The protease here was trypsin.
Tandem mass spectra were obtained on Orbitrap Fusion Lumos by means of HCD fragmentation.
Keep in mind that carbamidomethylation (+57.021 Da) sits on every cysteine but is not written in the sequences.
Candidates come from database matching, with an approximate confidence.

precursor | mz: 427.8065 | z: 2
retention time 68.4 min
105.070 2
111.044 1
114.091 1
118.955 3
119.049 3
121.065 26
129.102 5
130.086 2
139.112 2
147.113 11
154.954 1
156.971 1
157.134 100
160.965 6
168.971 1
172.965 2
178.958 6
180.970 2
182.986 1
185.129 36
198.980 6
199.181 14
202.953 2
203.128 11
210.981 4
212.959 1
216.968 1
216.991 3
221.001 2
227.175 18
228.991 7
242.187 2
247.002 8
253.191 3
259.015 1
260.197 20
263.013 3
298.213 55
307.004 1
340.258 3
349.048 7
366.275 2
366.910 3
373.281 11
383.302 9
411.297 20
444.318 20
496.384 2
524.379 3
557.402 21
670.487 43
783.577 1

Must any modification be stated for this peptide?
None.

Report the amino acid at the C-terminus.
K, lysine.

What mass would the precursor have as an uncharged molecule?
From (m/z − 1.00728) × 2 we get 853.598 Da.

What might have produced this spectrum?
1. AILLALLK	0.99

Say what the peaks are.
y1-H2O = 129.102; y1-NH3 = 130.086; y1 = 147.113; a2 = 157.134; b2 = 185.129; int IL-CO = 199.181; int IL = 227.175; y2-H2O = 242.187; y2 = 260.197; b3 = 298.213; int ILL = 340.258; y3 = 373.281; a4 = 383.302; b4 = 411.297; y4 = 444.318; y5 = 557.402; y6 = 670.487; y7 = 783.577